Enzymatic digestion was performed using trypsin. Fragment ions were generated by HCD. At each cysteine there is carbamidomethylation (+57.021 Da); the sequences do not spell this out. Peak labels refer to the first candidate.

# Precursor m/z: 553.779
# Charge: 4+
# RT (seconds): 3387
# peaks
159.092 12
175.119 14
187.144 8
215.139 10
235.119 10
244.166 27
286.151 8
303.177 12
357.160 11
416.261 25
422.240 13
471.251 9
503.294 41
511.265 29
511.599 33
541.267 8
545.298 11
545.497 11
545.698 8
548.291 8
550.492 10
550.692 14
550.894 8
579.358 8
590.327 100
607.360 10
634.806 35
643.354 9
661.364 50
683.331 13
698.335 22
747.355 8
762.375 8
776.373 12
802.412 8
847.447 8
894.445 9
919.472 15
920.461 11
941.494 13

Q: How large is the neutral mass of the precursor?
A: In daltons, 2211.087, from (m/z − 1.00728) × 4.

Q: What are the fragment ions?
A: 175.119 (y1 +R), 303.177 (y2 +Q), 416.261 (y3 +L), 503.294 (y4 +S), 590.327 (y5 +S), 661.364 (y6 +A), 847.447 (y7 +W), 802.412 (y13++), 919.472 (y15++ +PH), 215.139 (b2 +IT), 634.806 (b10++), 683.331 (b11++ +P), 776.373 (b12++ +W), 286.151 (y2-NH3), 643.354 (y6-H2O), 357.160 (b3-H2O), 187.144 (a2), 235.119 (int. PH), 159.092 (imm W)

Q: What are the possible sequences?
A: ITCPHCPRVFPWASSLQR
Match probability: 99%

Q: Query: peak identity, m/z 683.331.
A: For m/z 683.331, the assignment is b11++: the first 11 residues (ITCPHCPRVFP), charge 2+.

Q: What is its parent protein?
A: Ras-responsive element-binding protein 1 (RREB1, Q92766), residues 1246 to 1263.

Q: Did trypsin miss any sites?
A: 1: after R8.

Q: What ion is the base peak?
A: Assignment for m/z 590.327: y5, i.e. the last 5 residues (SSLQR), charge 1+.